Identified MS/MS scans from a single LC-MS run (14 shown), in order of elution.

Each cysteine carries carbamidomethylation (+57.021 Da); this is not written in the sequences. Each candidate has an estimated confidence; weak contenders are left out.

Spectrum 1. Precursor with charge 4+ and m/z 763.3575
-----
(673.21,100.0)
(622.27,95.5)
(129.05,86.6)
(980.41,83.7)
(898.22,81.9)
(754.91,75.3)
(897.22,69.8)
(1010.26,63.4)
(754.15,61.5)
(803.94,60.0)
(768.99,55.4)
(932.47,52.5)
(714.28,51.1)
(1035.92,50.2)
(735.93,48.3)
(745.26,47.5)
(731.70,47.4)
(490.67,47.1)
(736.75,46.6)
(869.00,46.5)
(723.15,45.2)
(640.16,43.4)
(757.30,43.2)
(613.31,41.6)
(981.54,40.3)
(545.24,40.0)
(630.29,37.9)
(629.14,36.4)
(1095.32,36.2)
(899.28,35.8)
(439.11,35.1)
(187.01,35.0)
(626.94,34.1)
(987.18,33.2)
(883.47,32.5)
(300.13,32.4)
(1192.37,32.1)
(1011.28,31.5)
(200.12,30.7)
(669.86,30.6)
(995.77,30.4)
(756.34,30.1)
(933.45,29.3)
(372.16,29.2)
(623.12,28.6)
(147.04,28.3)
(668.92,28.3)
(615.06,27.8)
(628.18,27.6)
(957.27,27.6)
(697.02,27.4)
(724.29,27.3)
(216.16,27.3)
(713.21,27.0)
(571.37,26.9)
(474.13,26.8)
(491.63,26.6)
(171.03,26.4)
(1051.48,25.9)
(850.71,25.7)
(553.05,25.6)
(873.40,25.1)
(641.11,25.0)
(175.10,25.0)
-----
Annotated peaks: 175.10 y1, 474.13 y4, 545.24 y5, 673.21 y7, 883.47 y9, 980.41 y10, 803.94 y17++, 932.47 y20++, 622.27 y20+++, 850.71 y26+++, 629.14 b5, 873.40 b7, 987.18 b8, 1035.92 b20++, 981.54 y10 isotope
Candidate peptides:
1. SEFHQDENEAGAEGSAAKPDPPIGAATPTR (99%)
Bond coverage: 12 of 29

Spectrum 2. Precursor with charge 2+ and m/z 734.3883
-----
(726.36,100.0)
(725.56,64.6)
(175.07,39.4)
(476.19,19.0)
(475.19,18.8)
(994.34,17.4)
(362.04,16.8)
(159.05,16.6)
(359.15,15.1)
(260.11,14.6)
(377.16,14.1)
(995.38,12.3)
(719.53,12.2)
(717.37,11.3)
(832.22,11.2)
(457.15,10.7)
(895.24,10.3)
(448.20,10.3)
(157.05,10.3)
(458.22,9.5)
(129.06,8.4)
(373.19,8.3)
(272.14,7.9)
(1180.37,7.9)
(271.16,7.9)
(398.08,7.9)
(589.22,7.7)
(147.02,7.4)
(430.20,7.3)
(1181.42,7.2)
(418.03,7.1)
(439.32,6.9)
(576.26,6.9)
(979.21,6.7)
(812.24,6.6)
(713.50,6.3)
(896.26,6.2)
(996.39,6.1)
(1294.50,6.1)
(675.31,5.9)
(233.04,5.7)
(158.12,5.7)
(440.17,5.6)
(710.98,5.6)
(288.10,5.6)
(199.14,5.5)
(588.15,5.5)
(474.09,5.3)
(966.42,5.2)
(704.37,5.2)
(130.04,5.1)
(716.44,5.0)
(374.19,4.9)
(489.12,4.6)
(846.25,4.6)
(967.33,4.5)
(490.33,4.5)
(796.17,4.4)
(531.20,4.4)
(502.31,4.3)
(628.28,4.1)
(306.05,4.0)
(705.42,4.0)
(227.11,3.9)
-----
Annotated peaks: 175.07 y1, 288.10 y2, 474.09 y3, 846.25 y7, 531.20 y9++, 796.17 b7, 895.24 b8, 448.20 b8++, 994.34 b9, 1180.37 b10, 157.05 y1-H2O, 271.16 y2-NH3, 457.15 y3-NH3, 1294.50 y11-NH3, 227.11 b2-NH3, 476.19 b4-H2O, 129.06 a1, 966.42 a9, 725.56 prec-H2O++, 726.36 prec-NH3++, 159.05 immonium W, 896.26 b8 isotope, 995.38 b9 isotope, 1181.42 b10 isotope
Candidate peptides:
1. RSYSQSSVVWIR (99%)
Bond coverage: 7 of 11

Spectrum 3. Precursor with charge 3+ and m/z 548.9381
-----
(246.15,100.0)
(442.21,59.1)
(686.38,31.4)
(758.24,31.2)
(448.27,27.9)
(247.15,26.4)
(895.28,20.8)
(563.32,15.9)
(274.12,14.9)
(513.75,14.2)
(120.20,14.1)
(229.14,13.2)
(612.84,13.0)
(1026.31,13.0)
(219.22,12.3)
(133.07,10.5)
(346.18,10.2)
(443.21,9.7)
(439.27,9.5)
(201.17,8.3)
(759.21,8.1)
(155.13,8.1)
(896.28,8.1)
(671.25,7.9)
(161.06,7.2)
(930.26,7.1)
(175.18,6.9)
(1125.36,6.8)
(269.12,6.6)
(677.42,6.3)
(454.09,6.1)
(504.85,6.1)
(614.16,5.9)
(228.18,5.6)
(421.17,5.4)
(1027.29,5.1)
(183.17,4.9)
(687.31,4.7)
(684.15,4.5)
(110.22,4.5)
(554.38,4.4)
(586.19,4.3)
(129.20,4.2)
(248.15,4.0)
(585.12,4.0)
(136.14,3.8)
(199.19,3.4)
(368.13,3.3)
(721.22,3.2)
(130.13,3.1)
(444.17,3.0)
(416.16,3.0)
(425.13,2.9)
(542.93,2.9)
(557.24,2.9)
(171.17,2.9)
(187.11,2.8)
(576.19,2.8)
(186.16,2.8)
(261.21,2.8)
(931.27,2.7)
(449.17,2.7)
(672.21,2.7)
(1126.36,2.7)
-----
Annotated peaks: 175.18 y1, 246.15 y2, 442.21 y4, 557.24 y5, 671.25 y6, 758.24 y7, 895.28 y8, 448.27 y8++, 1026.31 y9, 513.75 y9++, 1125.36 y10, 563.32 y10++, 612.84 y11++, 686.38 y12++, 274.12 b2, 421.17 b3, 229.14 y2-NH3, 425.13 y4-NH3, 439.27 y8-H2O++, 133.07 a1, 120.20 immonium F, 443.21 y4 isotope, 672.21 y6 isotope, 759.21 y7 isotope, 896.28 y8 isotope, 1027.29 y9 isotope, 1126.36 y10 isotope
Candidate peptides:
1. CIFVVMHSNDPVAR (99%)
Bond coverage: 11 of 13

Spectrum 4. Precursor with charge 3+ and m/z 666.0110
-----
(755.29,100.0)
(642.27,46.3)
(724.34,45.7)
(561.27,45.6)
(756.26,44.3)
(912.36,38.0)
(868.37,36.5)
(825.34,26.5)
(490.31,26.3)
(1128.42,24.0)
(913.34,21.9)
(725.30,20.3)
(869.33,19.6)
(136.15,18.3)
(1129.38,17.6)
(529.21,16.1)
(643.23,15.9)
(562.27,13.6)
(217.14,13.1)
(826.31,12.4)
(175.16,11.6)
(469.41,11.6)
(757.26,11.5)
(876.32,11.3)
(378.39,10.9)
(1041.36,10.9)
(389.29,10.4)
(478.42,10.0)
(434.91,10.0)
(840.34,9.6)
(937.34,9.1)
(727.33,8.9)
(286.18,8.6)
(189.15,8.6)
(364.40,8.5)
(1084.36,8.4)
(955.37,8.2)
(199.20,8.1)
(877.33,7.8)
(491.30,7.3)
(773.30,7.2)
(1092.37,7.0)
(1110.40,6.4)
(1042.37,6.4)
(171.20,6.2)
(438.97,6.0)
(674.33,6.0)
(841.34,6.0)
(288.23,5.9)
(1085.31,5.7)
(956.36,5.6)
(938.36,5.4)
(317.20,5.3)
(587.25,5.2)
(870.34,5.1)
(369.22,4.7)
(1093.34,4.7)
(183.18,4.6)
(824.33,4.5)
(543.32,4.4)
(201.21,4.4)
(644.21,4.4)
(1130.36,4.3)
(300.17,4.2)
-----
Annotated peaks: 175.16 y1, 288.23 y2, 389.29 y3, 490.31 y4, 561.27 y5, 724.34 y6, 825.34 y7, 912.36 y8, 1041.36 y9, 1128.42 y10, 840.34 y15++, 317.20 b2, 529.21 b4, 642.27 b5, 755.29 b6, 378.39 b6++, 868.37 b7, 434.91 b7++, 955.37 b8, 478.42 b8++, 1084.36 b9, 469.41 b8-H2O++, 727.33 a6, 136.15 immonium Y, 491.30 y4 isotope, 562.27 y5 isotope, 643.23 b5 isotope, 725.30 y6 isotope, 756.26 b6 isotope, 826.31 y7 isotope, 869.33 b7 isotope, 913.34 y8 isotope, 956.36 b8 isotope, 1042.37 y9 isotope, 1085.31 b9 isotope, 1129.38 y10 isotope
Candidate peptides:
1. CRPDLLISESTYATTIR (99%)
Bond coverage: 14 of 16

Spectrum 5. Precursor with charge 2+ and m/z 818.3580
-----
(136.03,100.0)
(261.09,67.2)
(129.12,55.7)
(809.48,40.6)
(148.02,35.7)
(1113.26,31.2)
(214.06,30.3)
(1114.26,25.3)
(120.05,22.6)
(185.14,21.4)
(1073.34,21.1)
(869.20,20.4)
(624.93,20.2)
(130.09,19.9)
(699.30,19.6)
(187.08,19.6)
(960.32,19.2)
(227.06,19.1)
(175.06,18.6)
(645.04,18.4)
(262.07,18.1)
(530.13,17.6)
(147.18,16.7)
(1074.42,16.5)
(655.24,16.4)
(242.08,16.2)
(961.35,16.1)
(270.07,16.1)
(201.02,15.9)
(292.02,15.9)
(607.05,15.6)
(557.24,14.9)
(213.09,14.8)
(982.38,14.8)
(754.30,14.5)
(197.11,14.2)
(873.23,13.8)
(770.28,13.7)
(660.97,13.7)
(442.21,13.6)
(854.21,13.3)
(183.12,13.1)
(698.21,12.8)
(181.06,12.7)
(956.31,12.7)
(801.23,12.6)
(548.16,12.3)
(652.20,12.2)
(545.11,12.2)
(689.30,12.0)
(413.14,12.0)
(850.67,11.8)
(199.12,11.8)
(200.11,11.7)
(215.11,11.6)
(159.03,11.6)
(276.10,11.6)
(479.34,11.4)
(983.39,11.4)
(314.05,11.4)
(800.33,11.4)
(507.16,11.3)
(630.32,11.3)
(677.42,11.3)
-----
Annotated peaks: 148.02 y1, 261.09 y2, 201.02 b2, 607.05 b5, 754.30 b6, 869.20 b7, 1113.26 b9, 183.12 b2-H2O, 809.48 prec-H2O++, 120.05 immonium F, 136.03 immonium Y, 1114.26 b9 isotope
Candidate peptides:
1. AEKYDFDEDYVIE (99%)
Bond coverage: 7 of 12

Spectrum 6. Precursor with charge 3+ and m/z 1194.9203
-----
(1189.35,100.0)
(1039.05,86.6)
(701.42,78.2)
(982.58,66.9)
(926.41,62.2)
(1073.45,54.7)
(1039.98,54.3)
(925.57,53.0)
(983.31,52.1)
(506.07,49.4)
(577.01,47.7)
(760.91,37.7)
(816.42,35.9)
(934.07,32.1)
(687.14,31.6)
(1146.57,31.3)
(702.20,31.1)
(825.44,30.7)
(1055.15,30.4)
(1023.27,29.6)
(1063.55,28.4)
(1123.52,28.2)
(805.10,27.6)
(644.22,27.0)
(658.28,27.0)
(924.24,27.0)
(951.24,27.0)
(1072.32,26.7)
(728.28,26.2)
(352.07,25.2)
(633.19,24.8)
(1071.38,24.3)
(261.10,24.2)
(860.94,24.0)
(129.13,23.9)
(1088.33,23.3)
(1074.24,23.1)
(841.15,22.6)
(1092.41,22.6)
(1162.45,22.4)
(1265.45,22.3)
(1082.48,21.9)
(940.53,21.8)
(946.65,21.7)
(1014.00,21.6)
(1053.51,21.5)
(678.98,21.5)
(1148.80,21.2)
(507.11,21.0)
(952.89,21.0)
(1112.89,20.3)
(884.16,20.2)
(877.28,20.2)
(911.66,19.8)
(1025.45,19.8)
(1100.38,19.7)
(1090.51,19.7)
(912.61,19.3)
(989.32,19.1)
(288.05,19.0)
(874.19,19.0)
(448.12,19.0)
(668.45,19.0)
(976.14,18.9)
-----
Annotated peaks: 261.10 y2, 506.07 y5, 577.01 y6, 805.10 y8, 934.07 y9, 1146.57 y11, 1123.52 y31+++, 352.07 b3, 701.42 b12++, 825.44 b14++, 860.94 b15++, 925.57 b16++, 982.58 b17++, 1039.05 b18++, 1073.45 b19-H2O++, 1082.48 b19++ or y21-H2O++, 507.11 y5 isotope
Candidate peptides:
1. TLHCRPIASLDHFTAENLSSADLVEEVASGTNK (99%)
Bond coverage: 14 of 32

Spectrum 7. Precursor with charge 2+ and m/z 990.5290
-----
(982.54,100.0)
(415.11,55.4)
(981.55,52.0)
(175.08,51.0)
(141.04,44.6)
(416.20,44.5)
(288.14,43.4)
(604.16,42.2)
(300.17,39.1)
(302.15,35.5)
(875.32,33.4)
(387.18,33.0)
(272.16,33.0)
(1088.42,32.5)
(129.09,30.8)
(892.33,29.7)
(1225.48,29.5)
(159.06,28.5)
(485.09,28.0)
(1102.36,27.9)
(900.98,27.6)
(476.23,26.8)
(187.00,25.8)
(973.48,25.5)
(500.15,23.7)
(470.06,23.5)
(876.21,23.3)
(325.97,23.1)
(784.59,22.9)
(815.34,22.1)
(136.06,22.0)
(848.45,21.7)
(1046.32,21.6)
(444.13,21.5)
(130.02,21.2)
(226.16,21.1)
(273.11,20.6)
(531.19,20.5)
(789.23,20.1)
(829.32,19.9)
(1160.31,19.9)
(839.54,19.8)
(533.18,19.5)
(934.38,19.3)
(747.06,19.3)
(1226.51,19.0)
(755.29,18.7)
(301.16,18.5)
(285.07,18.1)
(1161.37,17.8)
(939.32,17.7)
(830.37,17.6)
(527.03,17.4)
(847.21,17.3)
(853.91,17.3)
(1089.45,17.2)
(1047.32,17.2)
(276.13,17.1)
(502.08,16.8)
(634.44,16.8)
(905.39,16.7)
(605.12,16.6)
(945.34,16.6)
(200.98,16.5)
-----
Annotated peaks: 175.08 y1, 276.13 y2, 476.23 y4, 1088.42 y10, 1225.48 y11, 784.59 y14++, 848.45 y15++, 905.39 y16++, 285.07 b3, 755.29 b7, 892.33 b8, 875.32 b8-NH3, 973.48 b9-H2O, 981.55 prec-H2O++, 876.21 b8-NH3 isotope, 1089.45 y10 isotope, 1226.51 y11 isotope
Candidate peptides:
1. IGNQNLDHVAETIVSITR (99%)
Bond coverage: 8 of 17

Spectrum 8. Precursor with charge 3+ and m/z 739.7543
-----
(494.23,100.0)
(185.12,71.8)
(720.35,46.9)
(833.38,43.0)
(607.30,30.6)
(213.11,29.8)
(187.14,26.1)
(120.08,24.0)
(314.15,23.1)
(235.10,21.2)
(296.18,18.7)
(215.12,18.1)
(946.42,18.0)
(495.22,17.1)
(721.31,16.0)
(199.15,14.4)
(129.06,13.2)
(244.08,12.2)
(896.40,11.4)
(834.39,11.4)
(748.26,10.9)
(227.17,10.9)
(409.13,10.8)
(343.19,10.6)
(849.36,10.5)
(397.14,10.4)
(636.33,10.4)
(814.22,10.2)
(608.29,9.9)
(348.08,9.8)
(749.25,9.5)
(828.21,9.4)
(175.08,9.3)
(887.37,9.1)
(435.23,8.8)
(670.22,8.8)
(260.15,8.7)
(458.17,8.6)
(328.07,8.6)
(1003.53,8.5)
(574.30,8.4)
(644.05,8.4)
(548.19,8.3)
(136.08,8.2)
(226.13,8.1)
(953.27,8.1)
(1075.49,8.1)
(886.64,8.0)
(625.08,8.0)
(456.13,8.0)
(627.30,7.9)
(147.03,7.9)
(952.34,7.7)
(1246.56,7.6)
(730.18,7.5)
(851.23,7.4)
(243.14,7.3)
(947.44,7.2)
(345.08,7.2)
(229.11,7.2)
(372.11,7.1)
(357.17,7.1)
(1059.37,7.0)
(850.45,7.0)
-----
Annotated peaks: 147.03 y1, 260.15 y2, 397.14 y3, 199.15 y3++, 494.23 y4, 607.30 y5, 720.35 y6, 833.38 y7, 946.42 y8, 1075.49 y9, 1246.56 y11, 896.40 y16++, 952.34 y17++, 1003.53 y18++, 1059.37 y19++, 213.11 b2, 314.15 b3, 670.22 b6, 636.33 b12++, 129.06 y1-H2O, 243.14 y2-NH3, 296.18 b3-H2O, 409.13 b4-H2O, 627.30 b12-H2O++, 185.12 a2, 495.22 y4 isotope, 608.29 y5 isotope, 721.31 y6 isotope, 834.39 y7 isotope, 947.44 y8 isotope
Candidate peptides:
1. VITIQDTEAGNELILLPHLK (99%)
Bond coverage: 15 of 19

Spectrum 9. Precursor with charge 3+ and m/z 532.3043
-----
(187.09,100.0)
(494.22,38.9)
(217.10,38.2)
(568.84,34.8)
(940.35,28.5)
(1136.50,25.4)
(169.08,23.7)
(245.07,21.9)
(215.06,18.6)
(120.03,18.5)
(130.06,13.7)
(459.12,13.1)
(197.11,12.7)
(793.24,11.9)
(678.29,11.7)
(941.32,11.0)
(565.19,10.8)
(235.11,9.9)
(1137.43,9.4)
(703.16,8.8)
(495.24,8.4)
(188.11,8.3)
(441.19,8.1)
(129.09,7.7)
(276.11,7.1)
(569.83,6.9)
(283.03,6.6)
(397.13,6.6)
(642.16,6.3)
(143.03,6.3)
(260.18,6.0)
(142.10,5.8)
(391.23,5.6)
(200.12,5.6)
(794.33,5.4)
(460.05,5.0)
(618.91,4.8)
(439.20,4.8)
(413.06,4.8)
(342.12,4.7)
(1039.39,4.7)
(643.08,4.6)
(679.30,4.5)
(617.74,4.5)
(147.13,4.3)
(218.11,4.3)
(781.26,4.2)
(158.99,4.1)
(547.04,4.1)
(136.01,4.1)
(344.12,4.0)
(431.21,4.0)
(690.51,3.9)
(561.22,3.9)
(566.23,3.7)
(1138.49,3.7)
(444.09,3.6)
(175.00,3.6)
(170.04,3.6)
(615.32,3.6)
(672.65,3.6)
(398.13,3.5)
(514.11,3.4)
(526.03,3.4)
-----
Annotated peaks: 147.13 y1, 260.18 y2, 494.22 y4, 565.19 y5, 283.03 y5++, 678.29 y6, 793.24 y7, 940.35 y8, 1039.39 y9, 1136.50 y10, 568.84 y10++, 642.16 y11++, 215.06 b2, 441.19 b4-H2O, 187.09 a2, 459.12 b4 or b8++, 120.03 immonium F, 495.24 y4 isotope, 566.23 y5 isotope, 679.30 y6 isotope, 794.33 y7 isotope, 941.32 y8 isotope, 1137.43 y10 isotope
Candidate peptides:
1. TIPFPVFDIAPHLK (99%)
Bond coverage: 11 of 13

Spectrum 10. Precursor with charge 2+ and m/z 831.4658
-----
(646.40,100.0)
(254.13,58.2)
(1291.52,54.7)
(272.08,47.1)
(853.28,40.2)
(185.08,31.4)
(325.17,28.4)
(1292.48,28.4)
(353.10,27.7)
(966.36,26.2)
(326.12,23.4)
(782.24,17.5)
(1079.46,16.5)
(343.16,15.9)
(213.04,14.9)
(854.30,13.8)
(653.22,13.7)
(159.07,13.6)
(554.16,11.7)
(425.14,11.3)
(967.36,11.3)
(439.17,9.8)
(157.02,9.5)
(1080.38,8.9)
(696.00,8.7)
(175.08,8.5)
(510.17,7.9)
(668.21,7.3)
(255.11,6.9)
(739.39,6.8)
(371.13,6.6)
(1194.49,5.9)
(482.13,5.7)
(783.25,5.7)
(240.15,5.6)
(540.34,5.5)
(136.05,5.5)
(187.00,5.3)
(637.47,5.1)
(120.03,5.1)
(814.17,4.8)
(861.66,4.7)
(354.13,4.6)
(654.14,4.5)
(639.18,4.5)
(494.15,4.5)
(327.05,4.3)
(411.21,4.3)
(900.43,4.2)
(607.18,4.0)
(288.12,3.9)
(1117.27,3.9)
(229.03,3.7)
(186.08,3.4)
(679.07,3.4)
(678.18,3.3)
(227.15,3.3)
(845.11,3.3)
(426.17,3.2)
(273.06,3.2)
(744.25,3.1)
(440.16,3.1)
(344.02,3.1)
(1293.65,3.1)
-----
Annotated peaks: 175.08 y1, 288.12 y2, 425.14 y3, 554.16 y4, 653.22 y5, 782.24 y6, 853.28 y7, 966.36 y8, 1079.46 y9, 540.34 y9++, 1194.49 y10, 1291.52 y11, 646.40 y11++, 696.00 y12++, 739.39 y13++, 185.08 b2, 272.08 b3, 371.13 b4, 254.13 b3-H2O, 353.10 b4-H2O, 678.18 b7-H2O, 157.02 a2, 343.16 a4, 668.21 a7, 354.13 b4-H2O isotope, 426.17 y3 isotope, 654.14 y5 isotope, 783.25 y6 isotope, 854.30 y7 isotope, 967.36 y8 isotope, 1080.38 y9 isotope, 1292.48 y11 isotope
Candidate peptides:
1. LASVPDLLAEVEHLR (99%)
Bond coverage: 13 of 14

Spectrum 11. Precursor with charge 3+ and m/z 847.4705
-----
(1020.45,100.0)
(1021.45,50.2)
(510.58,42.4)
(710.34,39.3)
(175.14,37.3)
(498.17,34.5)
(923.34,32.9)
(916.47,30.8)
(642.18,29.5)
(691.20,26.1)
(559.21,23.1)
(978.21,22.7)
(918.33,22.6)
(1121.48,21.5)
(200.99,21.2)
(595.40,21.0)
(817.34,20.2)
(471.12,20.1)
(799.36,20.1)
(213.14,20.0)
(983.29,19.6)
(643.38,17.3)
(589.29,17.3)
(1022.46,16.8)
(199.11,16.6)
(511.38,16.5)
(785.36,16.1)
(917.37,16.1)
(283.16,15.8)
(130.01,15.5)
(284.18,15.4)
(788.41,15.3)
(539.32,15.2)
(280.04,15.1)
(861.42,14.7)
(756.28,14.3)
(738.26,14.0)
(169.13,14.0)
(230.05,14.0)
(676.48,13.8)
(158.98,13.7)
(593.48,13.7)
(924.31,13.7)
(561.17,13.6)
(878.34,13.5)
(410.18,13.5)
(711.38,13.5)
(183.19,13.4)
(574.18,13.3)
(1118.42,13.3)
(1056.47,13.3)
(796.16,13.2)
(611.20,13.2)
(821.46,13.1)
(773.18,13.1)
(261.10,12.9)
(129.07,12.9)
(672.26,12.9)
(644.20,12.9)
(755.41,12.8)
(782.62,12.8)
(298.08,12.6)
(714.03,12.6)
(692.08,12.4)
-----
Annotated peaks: 175.14 y1, 200.99 y3++, 498.17 y4, 611.20 y5, 710.34 y6, 923.34 y9, 1020.45 y10, 510.58 y10++, 1121.48 y11, 158.98 b2, 711.38 y6 isotope, 924.31 y9 isotope, 1021.45 y10 isotope
Candidate peptides:
1. SAPTSTFLDSEVLATPGGVVIPIIR (90%)
Bond coverage: 9 of 24

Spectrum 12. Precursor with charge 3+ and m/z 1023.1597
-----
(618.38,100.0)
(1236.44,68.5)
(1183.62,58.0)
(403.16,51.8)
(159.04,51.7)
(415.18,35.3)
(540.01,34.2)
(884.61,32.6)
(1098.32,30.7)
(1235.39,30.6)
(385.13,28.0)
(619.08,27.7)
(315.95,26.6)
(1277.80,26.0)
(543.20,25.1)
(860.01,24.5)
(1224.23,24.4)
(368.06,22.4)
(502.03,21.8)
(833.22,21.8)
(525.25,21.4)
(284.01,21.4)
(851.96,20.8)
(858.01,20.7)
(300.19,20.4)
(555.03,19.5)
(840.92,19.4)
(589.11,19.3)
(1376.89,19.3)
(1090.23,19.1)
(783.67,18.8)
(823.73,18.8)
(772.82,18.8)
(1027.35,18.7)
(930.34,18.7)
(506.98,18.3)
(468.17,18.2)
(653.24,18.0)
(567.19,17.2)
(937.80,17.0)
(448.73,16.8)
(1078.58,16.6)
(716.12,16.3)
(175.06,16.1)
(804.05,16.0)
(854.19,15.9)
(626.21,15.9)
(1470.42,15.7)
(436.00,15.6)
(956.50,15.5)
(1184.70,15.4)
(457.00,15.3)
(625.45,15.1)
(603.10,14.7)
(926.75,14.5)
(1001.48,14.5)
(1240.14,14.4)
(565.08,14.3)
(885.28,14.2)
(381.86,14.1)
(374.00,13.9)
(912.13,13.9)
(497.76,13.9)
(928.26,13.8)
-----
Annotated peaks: 175.06 y1, 403.16 y3, 540.01 y4, 653.24 y5, 928.26 y7, 1235.39 y10, 618.38 y10++, 1098.32 y19++, 1183.62 y21++, 1240.14 y22++, 1376.89 y24++, 315.95 b3, 502.03 b4, 589.11 b5, 854.19 b8-H2O, 159.04 immonium W
Candidate peptides:
1. SDLWSLGITALEMAESQPPLCDLHPMR (90%)
Bond coverage: 11 of 26

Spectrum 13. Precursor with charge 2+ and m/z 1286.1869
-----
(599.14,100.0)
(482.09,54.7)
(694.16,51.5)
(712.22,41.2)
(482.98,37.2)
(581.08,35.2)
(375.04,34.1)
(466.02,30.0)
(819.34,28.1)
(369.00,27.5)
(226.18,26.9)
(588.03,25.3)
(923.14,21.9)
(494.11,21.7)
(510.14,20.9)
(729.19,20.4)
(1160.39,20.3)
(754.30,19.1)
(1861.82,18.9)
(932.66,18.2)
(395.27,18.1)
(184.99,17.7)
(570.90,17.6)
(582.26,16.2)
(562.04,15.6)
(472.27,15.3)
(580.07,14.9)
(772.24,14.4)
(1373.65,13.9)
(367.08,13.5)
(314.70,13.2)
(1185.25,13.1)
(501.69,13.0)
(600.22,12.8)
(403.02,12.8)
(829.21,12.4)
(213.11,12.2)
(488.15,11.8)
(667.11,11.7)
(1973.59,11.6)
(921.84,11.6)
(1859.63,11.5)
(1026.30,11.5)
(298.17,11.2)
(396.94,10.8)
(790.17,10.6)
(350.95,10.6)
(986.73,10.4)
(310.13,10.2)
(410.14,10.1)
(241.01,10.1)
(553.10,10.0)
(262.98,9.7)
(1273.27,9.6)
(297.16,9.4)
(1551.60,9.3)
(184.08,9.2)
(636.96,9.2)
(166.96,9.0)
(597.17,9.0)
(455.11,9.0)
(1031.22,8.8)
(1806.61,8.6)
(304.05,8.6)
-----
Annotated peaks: 304.05 y2, 375.04 y3, 488.15 y4, 1031.22 y9, 636.96 y11++, 1859.63 y16, 1185.25 y21++, 599.14 b6, 712.22 b7, 184.99 b2-H2O, 369.00 b4-H2O, 482.09 b5-H2O, 581.08 b6-H2O, 472.27 a5, 694.16 b7-H2O or y12++, 582.26 b6-H2O isotope, 600.22 b6 isotope
Candidate peptides:
1. DSPSLVLPIVYDIQTNVTQLAER (90%)
Bond coverage: 8 of 22

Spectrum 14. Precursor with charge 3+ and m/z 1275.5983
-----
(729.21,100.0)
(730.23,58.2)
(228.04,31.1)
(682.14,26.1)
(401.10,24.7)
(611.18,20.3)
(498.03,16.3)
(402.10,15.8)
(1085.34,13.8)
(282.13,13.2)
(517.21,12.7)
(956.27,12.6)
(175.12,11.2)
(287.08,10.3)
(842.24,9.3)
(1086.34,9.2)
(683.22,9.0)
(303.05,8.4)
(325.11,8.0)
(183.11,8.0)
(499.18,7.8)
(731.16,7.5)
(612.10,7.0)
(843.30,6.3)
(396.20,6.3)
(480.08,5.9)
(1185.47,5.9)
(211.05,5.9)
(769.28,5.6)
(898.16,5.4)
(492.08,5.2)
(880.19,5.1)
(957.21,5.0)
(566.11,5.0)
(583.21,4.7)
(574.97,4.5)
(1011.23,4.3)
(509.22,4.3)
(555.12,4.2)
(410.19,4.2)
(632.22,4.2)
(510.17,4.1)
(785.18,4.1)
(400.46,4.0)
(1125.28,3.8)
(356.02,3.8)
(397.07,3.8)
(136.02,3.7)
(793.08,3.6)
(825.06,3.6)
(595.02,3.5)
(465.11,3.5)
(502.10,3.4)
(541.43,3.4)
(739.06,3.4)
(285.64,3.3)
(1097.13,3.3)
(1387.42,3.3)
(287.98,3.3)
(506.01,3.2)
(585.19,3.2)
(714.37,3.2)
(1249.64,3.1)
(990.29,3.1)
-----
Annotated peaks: 175.12 y1, 303.05 y2, 517.21 y4, 632.22 y5, 729.21 y6, 842.24 y7, 956.27 y8, 1085.34 y9, 287.08 b2, 401.10 b3, 498.03 b4, 611.18 b5, 682.14 b6, 769.28 b7, 898.16 b8, 1185.47 b11, 480.08 b4-H2O, 136.02 immonium Y, 612.10 b5 isotope, 683.22 b6 isotope, 730.23 y6 isotope, 843.30 y7 isotope, 957.21 y8 isotope, 1086.34 y9 isotope
Candidate peptides:
1. (+42.01)-MINPIASESEAINSATYVDNYIDSVENLPDDVQR (99%)
Bond coverage: 16 of 33

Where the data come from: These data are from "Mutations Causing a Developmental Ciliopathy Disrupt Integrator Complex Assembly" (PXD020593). The study's record names Drosophila melanogaster and Homo sapiens. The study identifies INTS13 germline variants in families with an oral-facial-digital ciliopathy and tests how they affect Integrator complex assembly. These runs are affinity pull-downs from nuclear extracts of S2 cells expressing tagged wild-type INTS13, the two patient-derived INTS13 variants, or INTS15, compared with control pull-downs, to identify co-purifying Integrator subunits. Protease used: trypsin. Data were collected on Orbitrap Fusion. Expect fragment mass errors of up to 0.5 m/z.